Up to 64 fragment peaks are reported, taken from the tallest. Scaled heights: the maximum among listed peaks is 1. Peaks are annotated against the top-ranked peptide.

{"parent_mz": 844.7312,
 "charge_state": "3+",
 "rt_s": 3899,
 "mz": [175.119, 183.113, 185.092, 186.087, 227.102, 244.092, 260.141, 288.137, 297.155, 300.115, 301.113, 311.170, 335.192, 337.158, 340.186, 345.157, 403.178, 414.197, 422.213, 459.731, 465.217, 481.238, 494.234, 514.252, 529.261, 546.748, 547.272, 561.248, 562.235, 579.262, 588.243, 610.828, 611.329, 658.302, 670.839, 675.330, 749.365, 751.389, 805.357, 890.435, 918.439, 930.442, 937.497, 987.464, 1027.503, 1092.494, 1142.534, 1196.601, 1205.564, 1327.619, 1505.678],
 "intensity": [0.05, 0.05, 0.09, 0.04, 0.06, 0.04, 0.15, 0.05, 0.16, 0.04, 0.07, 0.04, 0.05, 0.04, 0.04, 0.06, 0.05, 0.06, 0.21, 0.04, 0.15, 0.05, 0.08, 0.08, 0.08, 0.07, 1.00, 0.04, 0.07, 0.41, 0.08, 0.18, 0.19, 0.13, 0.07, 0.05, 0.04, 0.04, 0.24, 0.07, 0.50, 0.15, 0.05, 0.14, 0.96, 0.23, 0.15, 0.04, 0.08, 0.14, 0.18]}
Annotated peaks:
| m/z | ion |
|---|---|
| 185.092 | PS internal |
| 186.087 | GQ internal |
| 227.102 | PE internal |
| 244.092 | QD internal |
| 260.141 | IC(pam)-CO internal |
| 288.137 | IC(pam) internal |
| 297.155 | PAQ internal |
| 301.113 | GQD internal |
| 335.192 | y3 |
| 337.158 | b4 |
| 340.186 | PEI internal |
| 345.157 | C(pam)LG internal |
| 403.178 | b8^2 |
| 414.197 | LGQD internal |
| 422.213 | y8^2 |
| 459.731 | b9^2 |
| 465.217 | b5 |
| 481.238 | PSPAQ internal |
| 514.252 | y10^2 |
| 529.261 | y5-H2O |
| 546.748 | b10^2 |
| 547.272 | y5 |
| 561.248 | b6-H2O |
| 562.235 | b6-NH3 |
| 579.262 | b6 |
| 658.302 | b7-H2O |
| 675.330 | y6 |
| 805.357 | b8 |
| 918.439 | b9 |
| 930.442 | y9 |
| 1027.503 | y10 |
| 1092.494 | b10 |
| 1142.534 | y11 |
| 1205.564 | b11 |
| 1327.619 | y13 |
| 1505.678 | b14 |
Candidate: GAAHQNPEIC(pam)LGQDPSPAQPDTSK (prob. 0.90)
Modified residues: propionamide on C10 | Calculated mass: 2531.1711 Da | Precursor mass error: +0.3 ppm | Share of listed intensity explained: 84% | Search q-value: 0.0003 | Protein: Twinkle mtDNA helicase (Twnk, Q8CIW5) | Position in protein: 659-682 | Taxon: Mus musculus | Precursor neutral mass: 2531.172 Da | Stretches of unproven order: G1-H4, P7-E8, G12-Q13, P17-A18, P20-D21, T22-K24

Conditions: The specimen is from Mus musculus. Sample conditions: strain: Pkd1 flox/flox; Pax8rtTA; TetOCre; material: primary kidney cell culture; extract: anti-Anks3 immunoprecipitate, 75 kDa gel band. Digestion enzyme: trypsin. Instrument: Q Exactive Plus.